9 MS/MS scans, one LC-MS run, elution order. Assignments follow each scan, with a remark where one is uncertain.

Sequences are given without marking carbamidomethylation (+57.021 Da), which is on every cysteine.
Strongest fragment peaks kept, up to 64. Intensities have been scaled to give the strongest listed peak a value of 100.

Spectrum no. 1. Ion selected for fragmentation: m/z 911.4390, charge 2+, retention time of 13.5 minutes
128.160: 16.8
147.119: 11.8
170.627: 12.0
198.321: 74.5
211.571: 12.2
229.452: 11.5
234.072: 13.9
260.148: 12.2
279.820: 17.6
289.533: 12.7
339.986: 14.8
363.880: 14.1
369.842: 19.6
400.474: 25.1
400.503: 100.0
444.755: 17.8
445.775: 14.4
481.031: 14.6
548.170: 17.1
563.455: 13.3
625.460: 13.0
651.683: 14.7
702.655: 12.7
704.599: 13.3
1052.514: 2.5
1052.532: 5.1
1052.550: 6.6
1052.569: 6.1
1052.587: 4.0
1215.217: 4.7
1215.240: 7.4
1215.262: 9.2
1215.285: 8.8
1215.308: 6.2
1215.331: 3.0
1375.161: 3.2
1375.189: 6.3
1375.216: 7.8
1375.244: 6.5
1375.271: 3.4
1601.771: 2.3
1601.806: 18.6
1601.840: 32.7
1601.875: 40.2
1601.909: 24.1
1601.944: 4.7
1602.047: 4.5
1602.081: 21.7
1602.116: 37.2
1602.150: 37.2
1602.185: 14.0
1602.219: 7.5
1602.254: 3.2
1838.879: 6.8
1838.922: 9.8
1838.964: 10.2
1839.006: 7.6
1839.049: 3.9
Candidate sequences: unidentified

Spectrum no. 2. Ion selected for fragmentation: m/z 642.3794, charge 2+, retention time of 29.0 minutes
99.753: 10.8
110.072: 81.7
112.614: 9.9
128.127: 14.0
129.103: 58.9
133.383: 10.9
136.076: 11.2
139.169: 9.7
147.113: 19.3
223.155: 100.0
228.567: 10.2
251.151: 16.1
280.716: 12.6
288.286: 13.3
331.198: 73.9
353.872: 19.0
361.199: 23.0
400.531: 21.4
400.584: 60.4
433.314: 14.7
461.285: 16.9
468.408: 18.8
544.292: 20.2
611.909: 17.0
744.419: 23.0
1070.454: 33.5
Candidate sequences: no reliable match

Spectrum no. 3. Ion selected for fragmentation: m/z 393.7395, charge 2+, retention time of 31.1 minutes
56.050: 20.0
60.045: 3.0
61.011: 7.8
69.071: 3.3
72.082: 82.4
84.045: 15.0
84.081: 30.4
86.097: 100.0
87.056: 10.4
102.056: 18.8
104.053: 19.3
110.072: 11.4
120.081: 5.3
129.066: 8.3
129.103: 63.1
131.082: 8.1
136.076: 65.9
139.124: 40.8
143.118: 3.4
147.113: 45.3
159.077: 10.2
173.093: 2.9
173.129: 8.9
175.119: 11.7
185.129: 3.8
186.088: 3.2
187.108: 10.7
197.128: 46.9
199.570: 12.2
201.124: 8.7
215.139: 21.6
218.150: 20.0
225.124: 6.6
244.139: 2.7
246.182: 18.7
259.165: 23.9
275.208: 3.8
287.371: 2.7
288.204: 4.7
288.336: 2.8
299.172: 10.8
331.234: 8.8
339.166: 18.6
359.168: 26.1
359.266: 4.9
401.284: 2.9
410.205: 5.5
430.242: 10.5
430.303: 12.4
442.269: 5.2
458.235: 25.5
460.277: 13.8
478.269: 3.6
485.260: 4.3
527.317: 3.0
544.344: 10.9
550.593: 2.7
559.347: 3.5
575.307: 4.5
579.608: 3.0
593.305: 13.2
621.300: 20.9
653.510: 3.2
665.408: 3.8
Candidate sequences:
  EINALVK (90%)
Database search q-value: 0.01
Peak assignments:
72.082	V immonium
84.045	E-H2O immonium
84.081	K-NH3 immonium
86.097	L/I immonium
87.056	N immonium
102.056	a1
129.103	y1-H2O
147.113	y1
215.139	a2
225.124	b2-H2O
246.182	y2
299.172	int INA
339.166	b3-H2O
359.266	y3
410.205	b4-H2O
430.303	y4
527.317	y5-NH3
544.344	y5
Another precursor seems to contribute: SRDVYVEIAK (3+), giving y2 218.150, b2 244.139, y3 331.234, b3 359.168, b4 458.235, y4 460.277, y5 559.347, b5 621.300

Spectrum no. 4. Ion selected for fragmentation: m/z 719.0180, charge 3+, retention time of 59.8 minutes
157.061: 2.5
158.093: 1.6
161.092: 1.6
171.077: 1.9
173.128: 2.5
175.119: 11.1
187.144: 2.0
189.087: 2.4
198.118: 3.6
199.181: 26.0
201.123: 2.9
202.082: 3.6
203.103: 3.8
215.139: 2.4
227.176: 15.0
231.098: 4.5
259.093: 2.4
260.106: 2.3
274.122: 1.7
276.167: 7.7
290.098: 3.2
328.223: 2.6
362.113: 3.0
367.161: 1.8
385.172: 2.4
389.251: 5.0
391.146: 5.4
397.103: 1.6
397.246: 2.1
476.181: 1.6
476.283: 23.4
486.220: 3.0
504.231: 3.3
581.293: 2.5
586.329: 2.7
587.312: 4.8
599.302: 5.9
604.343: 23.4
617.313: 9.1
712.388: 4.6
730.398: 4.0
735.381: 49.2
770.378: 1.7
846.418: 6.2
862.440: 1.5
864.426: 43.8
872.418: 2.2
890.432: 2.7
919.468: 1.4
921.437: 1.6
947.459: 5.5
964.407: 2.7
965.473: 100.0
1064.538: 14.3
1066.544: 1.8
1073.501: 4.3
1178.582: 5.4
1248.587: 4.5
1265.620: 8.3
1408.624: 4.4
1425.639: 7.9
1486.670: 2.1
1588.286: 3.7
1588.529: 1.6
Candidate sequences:
  MTDRLLFMNNFKDPEQR (55%)
Peak assignments:
158.093	y1-NH3
175.119	y1
486.220	b4-H2O
504.231	b4
599.302	b5-H2O
617.313	b5
712.388	b6-H2O
730.398	b6
862.440	b14++
919.468	y7
1408.624	y11-NH3
1425.639	y11

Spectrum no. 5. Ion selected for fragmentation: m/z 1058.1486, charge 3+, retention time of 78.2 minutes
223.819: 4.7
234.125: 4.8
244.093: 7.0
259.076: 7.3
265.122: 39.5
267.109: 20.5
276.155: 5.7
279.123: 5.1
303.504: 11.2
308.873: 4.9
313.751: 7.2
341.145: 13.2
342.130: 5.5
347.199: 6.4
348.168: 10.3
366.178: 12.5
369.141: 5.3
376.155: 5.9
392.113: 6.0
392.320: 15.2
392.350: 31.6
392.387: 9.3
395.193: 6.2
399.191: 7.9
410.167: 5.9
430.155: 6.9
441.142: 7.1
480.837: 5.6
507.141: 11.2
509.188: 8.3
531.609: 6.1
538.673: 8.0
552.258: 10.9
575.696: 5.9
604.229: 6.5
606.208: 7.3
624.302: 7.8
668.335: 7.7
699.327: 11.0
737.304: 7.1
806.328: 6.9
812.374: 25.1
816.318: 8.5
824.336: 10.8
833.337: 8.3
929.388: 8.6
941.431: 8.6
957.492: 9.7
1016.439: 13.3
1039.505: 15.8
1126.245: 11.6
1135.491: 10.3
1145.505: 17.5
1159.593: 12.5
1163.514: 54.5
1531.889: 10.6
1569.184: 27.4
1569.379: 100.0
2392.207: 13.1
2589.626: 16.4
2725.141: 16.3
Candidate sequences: unknown

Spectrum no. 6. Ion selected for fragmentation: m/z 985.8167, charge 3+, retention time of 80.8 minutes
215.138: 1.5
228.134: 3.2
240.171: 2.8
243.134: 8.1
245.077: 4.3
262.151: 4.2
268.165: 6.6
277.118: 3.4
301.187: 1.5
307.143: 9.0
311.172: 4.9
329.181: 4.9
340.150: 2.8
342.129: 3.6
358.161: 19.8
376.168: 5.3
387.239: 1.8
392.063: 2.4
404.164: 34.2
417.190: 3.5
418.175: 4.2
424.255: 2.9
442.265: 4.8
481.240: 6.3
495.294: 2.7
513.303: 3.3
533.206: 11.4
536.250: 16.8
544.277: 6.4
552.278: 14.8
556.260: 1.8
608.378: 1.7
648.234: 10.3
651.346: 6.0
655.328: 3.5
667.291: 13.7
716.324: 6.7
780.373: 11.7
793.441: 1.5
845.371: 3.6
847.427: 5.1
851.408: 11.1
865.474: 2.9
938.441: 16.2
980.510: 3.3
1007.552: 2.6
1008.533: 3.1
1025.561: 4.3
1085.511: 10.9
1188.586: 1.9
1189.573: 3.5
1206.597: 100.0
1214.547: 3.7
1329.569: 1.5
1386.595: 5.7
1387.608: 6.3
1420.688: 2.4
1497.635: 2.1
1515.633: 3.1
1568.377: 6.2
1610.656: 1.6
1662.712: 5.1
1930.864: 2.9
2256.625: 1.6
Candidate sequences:
  INTLLANGEVPGLFEGDEFSALMTQCK selected as M+1 (90%)
Peak assignments:
228.134	b2
268.165	int PGL
301.187	a3
307.143	y2
311.172	b3-H2O
329.181	b3
417.190	y3-H2O
418.175	y3-NH3
424.255	b4-H2O
442.265	b4
536.250	y4
544.277	int PGLFE
608.378	b6-H2O
667.291	y5
780.373	y6
851.408	y7
938.441	y8
1007.552	b10-H2O
1008.533	b10-NH3
1025.561	b10
1085.511	y9
1214.547	y10
1329.569	y11
1386.595	y12
1387.608	y12 isotope
1497.635	y13-H2O
1515.633	y13
1662.712	y14
Another precursor seems to contribute: CFLEDVPEDTLVAGNYK (2+), giving y4 481.240, y5 552.278, y6 651.346, y8 865.474, y9 980.510, y11 1206.597, y13 1420.688

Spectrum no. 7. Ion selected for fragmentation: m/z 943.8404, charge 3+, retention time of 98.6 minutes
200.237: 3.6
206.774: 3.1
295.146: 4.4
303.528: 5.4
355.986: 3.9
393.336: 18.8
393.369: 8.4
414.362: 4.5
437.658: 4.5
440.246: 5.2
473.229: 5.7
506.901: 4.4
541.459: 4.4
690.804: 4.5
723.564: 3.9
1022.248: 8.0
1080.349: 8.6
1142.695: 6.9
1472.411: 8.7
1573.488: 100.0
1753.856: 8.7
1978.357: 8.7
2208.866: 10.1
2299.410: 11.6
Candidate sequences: no reliable match

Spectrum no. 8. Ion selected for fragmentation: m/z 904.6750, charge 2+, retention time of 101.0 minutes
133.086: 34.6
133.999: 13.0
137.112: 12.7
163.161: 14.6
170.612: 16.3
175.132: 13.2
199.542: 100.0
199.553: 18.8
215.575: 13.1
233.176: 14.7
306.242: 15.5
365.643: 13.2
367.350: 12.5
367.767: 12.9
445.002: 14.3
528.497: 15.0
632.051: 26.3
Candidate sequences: no confident match

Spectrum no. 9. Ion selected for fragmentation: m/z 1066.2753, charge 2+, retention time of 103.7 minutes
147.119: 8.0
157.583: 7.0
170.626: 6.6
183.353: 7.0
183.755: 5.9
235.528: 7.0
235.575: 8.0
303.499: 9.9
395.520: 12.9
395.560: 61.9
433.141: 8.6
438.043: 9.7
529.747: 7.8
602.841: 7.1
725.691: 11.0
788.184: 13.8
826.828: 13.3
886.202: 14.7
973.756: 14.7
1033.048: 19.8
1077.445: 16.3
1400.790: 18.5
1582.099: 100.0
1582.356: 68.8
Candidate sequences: not identified

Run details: Sample organism: Schistosoma mansoni. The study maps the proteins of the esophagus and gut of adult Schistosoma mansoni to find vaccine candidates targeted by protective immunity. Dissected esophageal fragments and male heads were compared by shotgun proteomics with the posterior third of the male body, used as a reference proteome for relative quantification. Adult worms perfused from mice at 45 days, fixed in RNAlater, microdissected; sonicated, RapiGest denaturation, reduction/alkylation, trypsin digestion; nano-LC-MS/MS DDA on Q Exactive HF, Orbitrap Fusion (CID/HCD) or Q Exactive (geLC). Recorded for this sample: material: esophageal fragment; time: adult, 45 days after mouse infection. Digest: trypsin.